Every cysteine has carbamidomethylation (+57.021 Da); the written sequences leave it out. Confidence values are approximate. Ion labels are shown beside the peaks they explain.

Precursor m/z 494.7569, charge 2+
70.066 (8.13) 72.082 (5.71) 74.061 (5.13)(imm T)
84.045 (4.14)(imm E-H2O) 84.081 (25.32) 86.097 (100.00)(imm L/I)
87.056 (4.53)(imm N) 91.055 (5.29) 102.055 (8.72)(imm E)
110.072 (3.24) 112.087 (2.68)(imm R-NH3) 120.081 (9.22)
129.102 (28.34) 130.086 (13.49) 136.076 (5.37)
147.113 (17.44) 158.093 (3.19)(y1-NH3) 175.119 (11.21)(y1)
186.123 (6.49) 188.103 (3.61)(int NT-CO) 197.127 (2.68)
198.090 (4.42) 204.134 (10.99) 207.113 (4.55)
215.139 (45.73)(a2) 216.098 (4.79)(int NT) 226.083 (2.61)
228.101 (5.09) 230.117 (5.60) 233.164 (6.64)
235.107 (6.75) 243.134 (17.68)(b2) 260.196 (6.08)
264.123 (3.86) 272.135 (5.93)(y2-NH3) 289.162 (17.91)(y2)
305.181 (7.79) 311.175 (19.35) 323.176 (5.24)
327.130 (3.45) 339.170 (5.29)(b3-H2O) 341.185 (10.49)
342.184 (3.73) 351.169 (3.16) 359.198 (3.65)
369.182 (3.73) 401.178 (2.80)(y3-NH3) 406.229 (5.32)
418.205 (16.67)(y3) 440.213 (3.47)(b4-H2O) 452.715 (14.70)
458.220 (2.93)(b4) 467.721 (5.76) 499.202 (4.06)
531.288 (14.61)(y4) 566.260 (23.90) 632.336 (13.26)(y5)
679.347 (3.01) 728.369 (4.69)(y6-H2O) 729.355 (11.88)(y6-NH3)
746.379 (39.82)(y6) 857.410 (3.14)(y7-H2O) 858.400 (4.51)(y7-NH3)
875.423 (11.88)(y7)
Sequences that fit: {"LENTIENR": "secure"}
PTMs: none | Mass error: +0.7 ppm | Share of listed intensity explained: 55% | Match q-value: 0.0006 | Protein match: Fructose-bisphosphate aldolase (FBPA, Q7KQL9) | Protein positions: 55-62 | Species: Plasmodium falciparum | Residues whose order the peaks leave open: none

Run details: Sample species: Plasmodium falciparum 3D7. Recorded for this sample: material: parasite lysate (asexual erythrocytic stages); genotype: GFP-expressing control; treatment: GFP-Trap immunoprecipitation; time: asynchronous culture; medium: RPMI 1640-albumax with human erythrocytes; extract: GFP-Trap eluate, in-gel tryptic digest. Enzyme: trypsin. Measured on Q Exactive HF (HCD).